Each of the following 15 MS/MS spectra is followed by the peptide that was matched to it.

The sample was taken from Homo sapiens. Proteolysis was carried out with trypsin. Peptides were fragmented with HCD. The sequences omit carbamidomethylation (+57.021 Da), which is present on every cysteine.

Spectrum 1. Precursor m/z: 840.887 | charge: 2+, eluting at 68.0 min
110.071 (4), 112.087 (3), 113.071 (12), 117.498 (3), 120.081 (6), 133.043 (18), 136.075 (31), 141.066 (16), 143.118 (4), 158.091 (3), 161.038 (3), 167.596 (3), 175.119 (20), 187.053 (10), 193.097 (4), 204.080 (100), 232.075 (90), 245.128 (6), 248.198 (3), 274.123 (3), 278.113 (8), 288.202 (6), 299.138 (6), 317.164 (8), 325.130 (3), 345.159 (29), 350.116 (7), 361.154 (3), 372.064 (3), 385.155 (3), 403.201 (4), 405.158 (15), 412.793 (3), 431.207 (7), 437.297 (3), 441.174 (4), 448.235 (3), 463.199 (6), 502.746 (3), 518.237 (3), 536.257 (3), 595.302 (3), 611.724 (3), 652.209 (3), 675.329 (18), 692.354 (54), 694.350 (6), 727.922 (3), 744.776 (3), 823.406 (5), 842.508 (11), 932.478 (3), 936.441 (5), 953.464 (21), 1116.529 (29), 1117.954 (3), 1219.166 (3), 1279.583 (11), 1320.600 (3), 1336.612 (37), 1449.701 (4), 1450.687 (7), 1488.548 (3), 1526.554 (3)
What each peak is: 175.119 y1; 288.202 y2; 448.235 y3; 595.302 y4; 692.354 y5; 953.464 y7; 1116.529 y8; 1279.583 y9; 1336.612 y10; 1449.701 y11; 232.075 b2; 345.159 b3; 158.091 y1-17; 431.207 y3-17; 675.329 y5-17; 936.441 y7-17; 133.043 a1; 204.080 a2; 317.164 a3; 245.128 internal FP; 274.123 internal CL; 278.113 internal YN; 405.158 internal PFC; 441.174 internal YYN; 112.087 imm R-17; 120.081 imm F; 136.075 imm Y
Candidate sequences:
1. CAIGYYNFPFCLR: 99%
Modified residues: only the fixed ones
Elemental formula: C78H109N19O19S2
Calculated monoisotopic mass: 1679.7589 Da

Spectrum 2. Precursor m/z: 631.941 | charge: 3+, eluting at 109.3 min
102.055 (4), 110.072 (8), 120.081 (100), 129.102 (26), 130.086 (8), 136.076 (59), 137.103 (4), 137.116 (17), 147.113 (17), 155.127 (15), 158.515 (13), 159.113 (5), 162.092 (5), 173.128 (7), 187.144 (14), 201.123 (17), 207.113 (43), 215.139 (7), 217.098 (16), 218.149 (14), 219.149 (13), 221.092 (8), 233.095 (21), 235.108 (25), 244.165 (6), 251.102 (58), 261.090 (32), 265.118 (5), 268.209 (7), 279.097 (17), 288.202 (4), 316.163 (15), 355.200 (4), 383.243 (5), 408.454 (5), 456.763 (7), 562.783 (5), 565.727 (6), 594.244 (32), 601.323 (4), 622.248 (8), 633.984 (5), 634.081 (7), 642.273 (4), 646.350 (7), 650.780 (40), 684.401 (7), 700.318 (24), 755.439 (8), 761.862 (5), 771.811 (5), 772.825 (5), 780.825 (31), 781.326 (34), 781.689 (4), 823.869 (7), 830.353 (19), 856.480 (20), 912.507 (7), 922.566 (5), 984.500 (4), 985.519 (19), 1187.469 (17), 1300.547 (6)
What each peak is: 147.113 y1; 218.149 y2; 622.248 y5; 565.727 y9^2; 1187.469 y10; 594.244 y10^2; 1300.547 y11; 650.780 y11^2; 700.318 y12^2; 235.108 b2; 129.102 y1-18; 130.086 y1-17; 201.123 y2-17; 642.273 y11-17^2; 771.811 y13-17^2; 217.098 b2-18; 316.163 b3-18; 207.113 a2; 102.055 imm E; 110.072 imm H; 120.081 imm F
Candidate sequences:
1. FSVCVLGDQQHCDEAK picked at isotope +1: 90%
Modified residues: only the fixed ones
Elemental formula: C78H121N23O28S2
Calculated monoisotopic mass: 1891.8193 Da

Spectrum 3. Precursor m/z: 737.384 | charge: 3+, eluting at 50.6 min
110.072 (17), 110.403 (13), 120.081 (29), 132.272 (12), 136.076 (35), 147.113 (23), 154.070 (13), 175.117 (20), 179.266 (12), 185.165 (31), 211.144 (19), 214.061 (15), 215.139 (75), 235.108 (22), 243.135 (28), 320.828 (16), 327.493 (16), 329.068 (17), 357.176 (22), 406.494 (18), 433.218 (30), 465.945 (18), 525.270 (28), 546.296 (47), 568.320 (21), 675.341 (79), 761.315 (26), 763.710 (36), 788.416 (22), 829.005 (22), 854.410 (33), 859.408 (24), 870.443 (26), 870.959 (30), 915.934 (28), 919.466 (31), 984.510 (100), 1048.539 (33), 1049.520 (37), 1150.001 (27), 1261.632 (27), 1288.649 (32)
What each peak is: 175.117 y1; 433.218 y4; 546.296 y5; 675.341 y6; 788.416 y7; 919.466 y8; 1288.649 y11; 870.443 y15^2; 1048.539 y18^2; 243.135 b2; 357.176 b3; 1049.520 b9; 525.270 b9^2; 215.139 a2; 110.072 imm H
Candidate sequences:
1. IENLSNLHQLQMLELGSNR picked at isotope +1: 90%
Modified residues: none
Elemental formula: C93H157N29O31S
Calculated monoisotopic mass: 2208.1321 Da

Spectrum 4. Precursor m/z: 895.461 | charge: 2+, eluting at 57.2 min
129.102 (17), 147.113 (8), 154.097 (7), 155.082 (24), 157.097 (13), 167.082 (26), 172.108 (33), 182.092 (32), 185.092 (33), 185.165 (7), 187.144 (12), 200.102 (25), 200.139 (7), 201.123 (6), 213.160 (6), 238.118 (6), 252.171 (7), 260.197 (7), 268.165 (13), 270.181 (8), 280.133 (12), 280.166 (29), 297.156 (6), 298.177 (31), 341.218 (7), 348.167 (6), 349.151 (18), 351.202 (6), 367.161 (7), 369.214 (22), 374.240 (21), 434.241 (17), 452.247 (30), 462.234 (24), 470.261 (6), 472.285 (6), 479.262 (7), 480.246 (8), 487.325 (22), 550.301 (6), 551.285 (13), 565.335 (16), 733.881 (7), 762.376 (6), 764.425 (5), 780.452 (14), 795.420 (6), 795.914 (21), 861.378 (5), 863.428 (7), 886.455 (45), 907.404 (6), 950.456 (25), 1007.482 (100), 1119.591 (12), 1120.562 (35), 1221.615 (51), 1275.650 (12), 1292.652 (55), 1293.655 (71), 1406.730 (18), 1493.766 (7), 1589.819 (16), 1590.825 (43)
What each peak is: 147.113 y1; 260.197 y2; 374.240 y3; 487.325 y4; 762.376 y6; 863.428 y7; 950.456 y8; 1007.482 y9; 1120.562 y10; 1221.615 y11; 1292.652 y12; 1589.819 y15; 795.420 y15^2; 200.102 b2; 297.156 b3; 129.102 y1-18; 182.092 b2-18; 280.133 b3-17; 367.161 b4-17; 479.262 b5-18; 480.246 b5-17; 550.301 b6-18; 551.285 b6-17; 764.425 b8-18; 172.108 a2; 886.455 prec-17^2; 157.097 internal PS-28; 167.082 internal PS-18; 185.092 internal PS; 201.123 internal SI; 280.166 internal PSI-18; 298.177 internal PSI; 341.218 internal LNL; 369.214 internal APSI; 470.261 internal PSIAT; 1293.655 y12 13C; 1590.825 y15 13C
Candidate sequences:
1. QAPSIATIGSTCDLNLK picked at isotope +1: 90%
Modified residues: only the fixed ones
Elemental formula: C75H129N21O27S
Calculated monoisotopic mass: 1787.9087 Da

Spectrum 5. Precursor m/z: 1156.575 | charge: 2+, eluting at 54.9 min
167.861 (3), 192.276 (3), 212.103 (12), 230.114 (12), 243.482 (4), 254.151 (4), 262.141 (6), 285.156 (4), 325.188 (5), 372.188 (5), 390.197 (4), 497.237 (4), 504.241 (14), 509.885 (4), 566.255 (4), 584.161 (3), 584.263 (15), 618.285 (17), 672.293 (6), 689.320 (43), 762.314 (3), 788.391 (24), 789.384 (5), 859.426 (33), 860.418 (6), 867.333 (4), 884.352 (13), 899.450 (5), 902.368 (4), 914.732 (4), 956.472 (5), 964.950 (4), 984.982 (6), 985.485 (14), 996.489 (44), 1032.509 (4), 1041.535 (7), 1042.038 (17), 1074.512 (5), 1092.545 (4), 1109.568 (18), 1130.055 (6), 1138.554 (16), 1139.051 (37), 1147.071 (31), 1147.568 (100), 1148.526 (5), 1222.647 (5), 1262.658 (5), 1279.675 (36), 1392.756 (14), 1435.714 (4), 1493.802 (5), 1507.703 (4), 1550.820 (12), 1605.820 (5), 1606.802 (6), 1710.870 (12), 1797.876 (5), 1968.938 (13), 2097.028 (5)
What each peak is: 262.141 y2; 390.197 y3; 504.241 y4; 618.285 y5; 689.320 y6; 788.391 y7; 859.426 y8; 996.489 y9; 1109.568 y10; 1222.647 y11; 1279.675 y12; 1392.756 y13; 1493.802 y14; 1550.820 y15; 1710.870 y16; 1797.876 y17; 899.450 y17^2; 956.472 y18^2; 1968.938 y19; 984.982 y19^2; 1041.535 y20^2; 230.114 b2; 372.188 y3-18; 672.293 y6-17; 1092.545 y10-17; 1262.658 y12-17; 1032.509 y20-18^2; 212.103 b2-18; 325.188 b3-18; 497.237 b5-17; 584.263 b6-17; 902.368 b9-17; 1435.714 b14-17; 1605.820 b16-17; 1074.512 b21-17^2; 1147.071 prec-18^2; 1147.568 prec-17^2; 285.156 internal IGN; 985.485 y19^2 13C; 1042.038 y20^2 13C
Candidate sequences:
1. QTIGNSCGTIGLIHAVANNQDK picked at isotope +1: 85%
Modified residues: only the fixed ones
Elemental formula: C95H159N31O34S
Calculated monoisotopic mass: 2310.1386 Da

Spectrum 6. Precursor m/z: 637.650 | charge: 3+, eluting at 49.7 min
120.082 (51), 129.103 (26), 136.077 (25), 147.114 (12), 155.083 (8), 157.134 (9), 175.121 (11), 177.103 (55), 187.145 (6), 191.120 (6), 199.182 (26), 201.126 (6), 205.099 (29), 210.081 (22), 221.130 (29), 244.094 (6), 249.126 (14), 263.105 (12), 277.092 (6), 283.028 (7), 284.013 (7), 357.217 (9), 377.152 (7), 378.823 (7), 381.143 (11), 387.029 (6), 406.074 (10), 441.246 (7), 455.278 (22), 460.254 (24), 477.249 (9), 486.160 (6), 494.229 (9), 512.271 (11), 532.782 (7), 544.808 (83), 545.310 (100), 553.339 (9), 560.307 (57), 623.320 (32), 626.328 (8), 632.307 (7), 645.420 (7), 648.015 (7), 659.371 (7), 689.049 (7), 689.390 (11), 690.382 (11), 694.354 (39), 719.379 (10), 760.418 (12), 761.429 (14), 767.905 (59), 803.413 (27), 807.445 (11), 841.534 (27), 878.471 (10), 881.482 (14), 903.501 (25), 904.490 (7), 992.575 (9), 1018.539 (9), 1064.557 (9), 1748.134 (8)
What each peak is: 147.114 y1; 560.307 y6; 659.371 y7; 903.501 y9; 1018.539 y10; 719.379 y14^2; 767.905 y15^2; 205.099 b2; 377.152 b4; 129.103 y1-18; 201.126 y2-17; 177.103 a2; 632.307 internal PFSGKD; 120.082 imm F
Candidate sequences:
1. GFGDPFSGKDPFVPSSAAK: 90%
Modified residues: none
Elemental formula: C88H127N21O27
Calculated monoisotopic mass: 1909.9210 Da

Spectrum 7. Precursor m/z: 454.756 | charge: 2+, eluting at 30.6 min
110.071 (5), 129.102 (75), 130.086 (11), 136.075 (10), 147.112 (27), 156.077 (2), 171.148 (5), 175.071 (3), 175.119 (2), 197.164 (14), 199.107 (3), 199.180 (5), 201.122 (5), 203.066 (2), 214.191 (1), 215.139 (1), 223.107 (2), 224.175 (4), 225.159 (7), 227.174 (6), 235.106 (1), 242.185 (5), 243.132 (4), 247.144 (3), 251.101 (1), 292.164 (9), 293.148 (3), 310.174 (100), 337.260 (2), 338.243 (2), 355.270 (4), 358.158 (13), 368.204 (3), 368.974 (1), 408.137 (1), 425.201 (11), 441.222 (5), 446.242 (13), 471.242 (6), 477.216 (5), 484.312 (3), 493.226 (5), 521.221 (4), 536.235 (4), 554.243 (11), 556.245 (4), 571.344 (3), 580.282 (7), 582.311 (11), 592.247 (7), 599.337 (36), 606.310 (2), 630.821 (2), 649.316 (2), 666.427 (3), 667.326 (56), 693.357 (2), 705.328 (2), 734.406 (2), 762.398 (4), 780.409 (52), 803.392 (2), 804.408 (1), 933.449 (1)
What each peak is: 147.112 y1; 310.174 y2; 425.201 y3; 554.243 y4; 667.326 y5; 780.409 y6; 242.185 b2; 355.270 b3; 484.312 b4; 599.337 b5; 762.398 b6; 129.102 y1-18; 130.086 y1-17; 292.164 y2-18; 293.148 y2-17; 536.235 y4-18; 649.316 y5-18; 224.175 b2-18; 225.159 b2-17; 337.260 b3-18; 338.243 b3-17; 582.311 b5-17; 214.191 a2; 571.344 a5; 734.406 a6; 446.242 prec-17^2; 199.180 internal LL-28; 215.139 internal LE-28; 227.174 internal LL; 243.132 internal LE; 358.158 internal LED; 408.137 internal EDY; 471.242 internal LLED; 521.221 internal LEDY; 136.075 imm Y
Candidate sequences:
1. KLLEDYK: 99%
Modified residues: none
Elemental formula: C42H69N9O13
Calculated monoisotopic mass: 907.5015 Da

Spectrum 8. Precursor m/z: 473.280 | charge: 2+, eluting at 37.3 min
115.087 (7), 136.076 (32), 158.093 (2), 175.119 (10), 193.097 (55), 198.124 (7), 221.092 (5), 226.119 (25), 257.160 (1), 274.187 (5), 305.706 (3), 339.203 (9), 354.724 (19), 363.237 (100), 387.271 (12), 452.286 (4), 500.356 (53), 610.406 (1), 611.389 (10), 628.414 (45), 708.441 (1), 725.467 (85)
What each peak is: 175.119 y1; 274.187 y2; 387.271 y3; 500.356 y4; 628.414 y5; 725.467 y6; 363.237 y6^2; 221.092 b2; 158.093 y1-17; 257.160 y2-17; 611.389 y5-17; 708.441 y6-17; 354.724 y6-17^2; 193.097 a2; 198.124 internal PQ-28; 226.119 internal PQ; 339.203 internal PQL; 452.286 internal PQLL; 136.076 imm Y
Candidate sequences:
1. GYPQLLVR: 99%
Modified residues: none
Elemental formula: C44H72N12O11
Calculated monoisotopic mass: 944.5444 Da

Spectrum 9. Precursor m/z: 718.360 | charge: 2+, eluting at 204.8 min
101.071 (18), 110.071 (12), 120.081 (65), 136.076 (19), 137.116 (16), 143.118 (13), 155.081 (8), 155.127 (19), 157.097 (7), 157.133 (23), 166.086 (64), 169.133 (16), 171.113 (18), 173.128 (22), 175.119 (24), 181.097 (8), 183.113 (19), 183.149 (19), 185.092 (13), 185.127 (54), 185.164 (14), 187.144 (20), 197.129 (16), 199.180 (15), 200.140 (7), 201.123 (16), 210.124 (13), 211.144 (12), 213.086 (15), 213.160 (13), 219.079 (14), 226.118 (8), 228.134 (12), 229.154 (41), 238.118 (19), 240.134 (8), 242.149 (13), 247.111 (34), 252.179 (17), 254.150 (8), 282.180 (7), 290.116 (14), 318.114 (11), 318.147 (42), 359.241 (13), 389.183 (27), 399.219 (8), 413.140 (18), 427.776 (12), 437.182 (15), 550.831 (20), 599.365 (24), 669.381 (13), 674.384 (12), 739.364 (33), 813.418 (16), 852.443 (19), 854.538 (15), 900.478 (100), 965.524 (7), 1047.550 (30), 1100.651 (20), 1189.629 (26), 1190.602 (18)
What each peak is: 175.119 y1; 359.241 y3; 674.384 y6; 900.478 y8; 1047.550 y9; 1189.629 y11; 247.111 b2; 318.147 b3; 389.183 b4; 183.113 b2-64; 254.150 b3-64; 290.116 internal M[Oxidation]AA; 437.182 internal M[Oxidation]AAF; 120.081 imm F
Candidate sequences:
1. VM[Oxidation]AAFPELSDLAR: 90%
Modified residues: oxidation on M2
Elemental formula: C63H102N16O20S
Calculated monoisotopic mass: 1434.7177 Da

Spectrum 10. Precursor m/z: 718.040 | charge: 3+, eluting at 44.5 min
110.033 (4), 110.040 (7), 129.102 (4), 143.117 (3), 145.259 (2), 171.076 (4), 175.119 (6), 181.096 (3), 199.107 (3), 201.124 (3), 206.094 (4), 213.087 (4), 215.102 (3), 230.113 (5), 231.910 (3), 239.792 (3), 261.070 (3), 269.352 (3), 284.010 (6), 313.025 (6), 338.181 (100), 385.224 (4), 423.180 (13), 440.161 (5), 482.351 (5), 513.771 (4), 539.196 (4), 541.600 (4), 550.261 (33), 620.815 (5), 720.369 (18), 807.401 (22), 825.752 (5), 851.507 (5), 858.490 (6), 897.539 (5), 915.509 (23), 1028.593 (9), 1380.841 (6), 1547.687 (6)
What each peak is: 175.119 y1; 338.181 y2; 550.261 y4; 720.369 y6; 807.401 y7; 482.351 b4; 858.490 b8; 915.509 b9; 1028.593 b10; 385.224 b7-18^2; 851.507 b9-64; 201.124 internal IS; 213.087 internal PD; 230.113 internal TGA
Candidate sequences:
1. RLLVM[Oxidation]TGAGISTESGIPDYR: 90%
Modified residues: oxidation on M5
Elemental formula: C92H154N26O31S
Calculated monoisotopic mass: 2151.0994 Da

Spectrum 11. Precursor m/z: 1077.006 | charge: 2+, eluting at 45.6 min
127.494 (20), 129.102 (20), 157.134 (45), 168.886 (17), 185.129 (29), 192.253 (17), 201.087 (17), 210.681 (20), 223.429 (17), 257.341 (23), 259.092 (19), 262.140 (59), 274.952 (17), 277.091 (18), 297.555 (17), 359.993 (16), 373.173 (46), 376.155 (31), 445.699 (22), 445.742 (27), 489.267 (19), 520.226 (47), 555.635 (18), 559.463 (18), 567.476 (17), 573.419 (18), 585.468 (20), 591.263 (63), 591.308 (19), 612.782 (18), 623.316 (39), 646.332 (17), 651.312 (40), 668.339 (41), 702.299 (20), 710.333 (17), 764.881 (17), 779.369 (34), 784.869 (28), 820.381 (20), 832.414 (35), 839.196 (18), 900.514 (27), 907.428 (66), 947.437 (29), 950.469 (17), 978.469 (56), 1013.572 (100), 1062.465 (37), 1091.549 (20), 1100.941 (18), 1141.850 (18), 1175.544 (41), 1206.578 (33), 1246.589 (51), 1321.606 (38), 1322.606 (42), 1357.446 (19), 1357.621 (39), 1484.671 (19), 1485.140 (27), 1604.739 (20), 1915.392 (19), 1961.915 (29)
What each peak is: 262.140 y2; 520.226 y4; 591.263 y5; 947.437 y8; 1062.465 y9; 1175.544 y10; 1246.589 y11; 820.381 y14^2; 185.129 b2; 651.312 b6; 779.369 b7; 907.428 b8; 978.469 b9; 1091.549 b10; 1206.578 b11; 1321.606 b12; 129.102 y1-18; 373.173 y3-18; 702.299 y6-17; 1357.621 y12-17; 157.134 a2; 623.316 a6; 950.469 a9; 201.087 internal EA; 259.092 internal Q[Deamidated]E; 1322.606 b12 13C
Candidate sequences:
1. ALQ[Deamidated]EAHQQALDDLQAEEDK: 99%
Modified residues: deamidation on Q3
Elemental formula: C89H141N25O37
Calculated monoisotopic mass: 2151.9920 Da

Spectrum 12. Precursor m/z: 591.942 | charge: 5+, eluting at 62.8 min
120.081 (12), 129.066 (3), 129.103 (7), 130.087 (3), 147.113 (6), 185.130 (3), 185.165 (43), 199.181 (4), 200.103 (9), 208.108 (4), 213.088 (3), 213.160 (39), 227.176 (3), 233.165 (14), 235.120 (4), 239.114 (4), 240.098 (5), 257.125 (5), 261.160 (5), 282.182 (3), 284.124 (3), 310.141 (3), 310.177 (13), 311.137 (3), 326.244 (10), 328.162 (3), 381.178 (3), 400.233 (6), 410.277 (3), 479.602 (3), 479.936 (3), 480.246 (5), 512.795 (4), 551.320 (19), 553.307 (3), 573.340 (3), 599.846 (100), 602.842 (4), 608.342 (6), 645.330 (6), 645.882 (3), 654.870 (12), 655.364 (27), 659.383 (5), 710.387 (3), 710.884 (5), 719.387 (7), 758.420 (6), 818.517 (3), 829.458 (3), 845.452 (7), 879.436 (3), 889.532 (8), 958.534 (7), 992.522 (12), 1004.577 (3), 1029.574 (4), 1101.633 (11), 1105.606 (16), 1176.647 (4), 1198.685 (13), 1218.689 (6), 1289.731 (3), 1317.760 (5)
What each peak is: 147.113 y1; 310.177 y2; 818.517 y7; 1101.633 y10; 551.320 y10^2; 1198.685 y11; 599.846 y11^2; 400.233 y11^3; 213.160 b2; 326.244 b3; 602.842 b11^2; 1317.760 b12; 659.383 b12^2; 129.103 y1-18; 130.087 y1-17; 654.870 y12-18^2; 655.364 y12-17^2; 719.387 y13-17^2; 889.532 b8-18; 185.165 a2; 185.130 internal AL; 199.181 internal LL-28; 200.103 internal AQ; 213.088 internal PD; 227.176 internal LL; 233.165 internal LF-28; 235.120 internal PH; 257.125 internal QQ; 261.160 internal LF; 282.182 internal PAI; 284.124 internal PDA; 310.141 internal PPD; 328.162 internal AQQ; 381.178 internal PPDA; 410.277 internal KPAI; 480.246 internal PPDAV; 608.342 internal PPDAVK; 120.081 imm F
Candidate sequences:
1. VLLFSLPHPEALLAQQPPDAVKPAIYK: 90%
Modified residues: none
Elemental formula: C141H223N33O36
Calculated monoisotopic mass: 2954.6634 Da

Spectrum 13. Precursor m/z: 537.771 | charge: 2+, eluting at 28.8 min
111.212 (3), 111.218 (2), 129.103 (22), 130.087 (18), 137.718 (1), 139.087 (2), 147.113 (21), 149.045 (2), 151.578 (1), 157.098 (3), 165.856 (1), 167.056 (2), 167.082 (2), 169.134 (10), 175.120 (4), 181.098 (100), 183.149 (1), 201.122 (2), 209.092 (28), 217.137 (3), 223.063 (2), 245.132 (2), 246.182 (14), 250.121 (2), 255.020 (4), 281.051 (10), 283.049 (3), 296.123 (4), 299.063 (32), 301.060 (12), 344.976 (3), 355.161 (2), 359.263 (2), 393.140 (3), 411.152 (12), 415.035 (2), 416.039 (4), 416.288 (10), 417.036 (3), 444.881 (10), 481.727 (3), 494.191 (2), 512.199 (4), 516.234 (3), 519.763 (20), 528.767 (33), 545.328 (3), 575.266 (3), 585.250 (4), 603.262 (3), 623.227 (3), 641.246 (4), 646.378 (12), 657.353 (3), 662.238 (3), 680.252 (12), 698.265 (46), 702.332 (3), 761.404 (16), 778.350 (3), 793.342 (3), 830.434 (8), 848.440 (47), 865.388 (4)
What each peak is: 147.113 y1; 246.182 y2; 359.263 y3; 416.288 y4; 545.328 y5; 646.378 y6; 761.404 y7; 848.440 y8; 129.103 y1-18; 130.087 y1-17; 830.434 y8-18; 209.092 b2-18; 296.123 b3-18; 411.152 b4-18; 512.199 b5-18; 641.246 b6-18; 698.265 b7-18; 528.767 prec-18^2
Candidate sequences:
1. [Acetyl]-SPSDTEGLVK: 99%
Modified residues: acetylation on the N-terminus
Elemental formula: C45H75N11O19
Calculated monoisotopic mass: 1073.5241 Da

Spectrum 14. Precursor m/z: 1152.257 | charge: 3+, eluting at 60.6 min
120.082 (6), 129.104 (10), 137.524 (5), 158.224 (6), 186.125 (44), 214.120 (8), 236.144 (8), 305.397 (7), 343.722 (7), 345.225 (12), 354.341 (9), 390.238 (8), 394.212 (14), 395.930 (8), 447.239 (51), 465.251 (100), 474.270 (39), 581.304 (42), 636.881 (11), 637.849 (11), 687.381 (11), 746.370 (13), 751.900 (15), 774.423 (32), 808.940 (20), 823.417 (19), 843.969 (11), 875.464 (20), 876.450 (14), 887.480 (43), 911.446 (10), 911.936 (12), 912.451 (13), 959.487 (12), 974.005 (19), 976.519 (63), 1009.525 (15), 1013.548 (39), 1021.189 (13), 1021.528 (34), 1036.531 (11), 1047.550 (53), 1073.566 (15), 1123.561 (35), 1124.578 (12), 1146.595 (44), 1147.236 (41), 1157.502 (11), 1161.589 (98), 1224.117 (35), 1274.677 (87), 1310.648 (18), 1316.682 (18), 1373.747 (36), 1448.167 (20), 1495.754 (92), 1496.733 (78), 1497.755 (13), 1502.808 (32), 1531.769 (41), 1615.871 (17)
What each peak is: 345.225 y3; 474.270 y4; 774.423 y7; 875.464 y8; 976.519 y9; 1047.550 y10; 1161.589 y11; 581.304 y11^2; 1274.677 y12; 637.849 y12^2; 1373.747 y13; 687.381 y13^2; 1502.808 y14; 751.900 y14^2; 1615.871 y15; 843.969 y16^2; 887.480 y17^2; 1073.566 y21^2; 1316.682 y25^2; 1495.754 y28^2; 394.212 b4; 465.251 b5; 823.417 b8; 1009.525 b10; 1123.561 b11; 959.487 y9-17; 447.239 b5-18; 746.370 b14-18^2; 911.446 b18-18^2; 911.936 b18-17^2; 1146.595 prec-17^3; 186.125 internal GK; 214.120 internal VN; 120.082 imm F
Candidate sequences:
1. [Gln->pyro-Glu]-QPGKAPNFSVNWTVGDSAIEVINATTGKDELGR: 99%
Modified residues: cyclisation to pyroglutamate on the N-terminus
Elemental formula: C151H236N42O51
Calculated monoisotopic mass: 3453.7165 Da

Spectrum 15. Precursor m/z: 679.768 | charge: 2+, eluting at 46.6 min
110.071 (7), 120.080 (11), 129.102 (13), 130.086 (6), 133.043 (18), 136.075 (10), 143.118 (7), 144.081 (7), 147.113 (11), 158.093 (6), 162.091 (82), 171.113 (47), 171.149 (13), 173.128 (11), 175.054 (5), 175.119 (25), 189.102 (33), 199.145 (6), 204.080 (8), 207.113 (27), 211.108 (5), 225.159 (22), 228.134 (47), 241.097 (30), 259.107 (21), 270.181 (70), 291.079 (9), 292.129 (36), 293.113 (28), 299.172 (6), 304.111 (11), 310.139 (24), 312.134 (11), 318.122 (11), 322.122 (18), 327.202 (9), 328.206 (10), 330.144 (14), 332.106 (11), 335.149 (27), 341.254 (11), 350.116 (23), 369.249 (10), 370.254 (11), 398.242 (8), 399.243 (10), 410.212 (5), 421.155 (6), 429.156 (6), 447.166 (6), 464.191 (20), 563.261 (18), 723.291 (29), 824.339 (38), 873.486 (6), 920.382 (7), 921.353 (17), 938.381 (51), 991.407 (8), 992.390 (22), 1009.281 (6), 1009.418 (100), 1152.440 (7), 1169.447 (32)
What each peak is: 175.119 y1; 335.149 y2; 464.191 y3; 563.261 y4; 723.291 y5; 824.339 y6; 938.381 y7; 1009.418 y8; 1169.447 y9; 350.116 b2; 421.155 b3; 158.093 y1-17; 318.122 y2-17; 447.166 y3-17; 921.353 y7-17; 991.407 y8-18; 992.390 y8-17; 332.106 b2-18; 162.091 a1; 322.122 a2; 120.080 imm F; 133.043 imm C(cam)
Candidate sequences:
1. [Acetyl]-FCANTCVECR: 99%
Modified residues: acetylation on the N-terminus
Elemental formula: C53H83N17O19S3
Calculated monoisotopic mass: 1357.5213 Da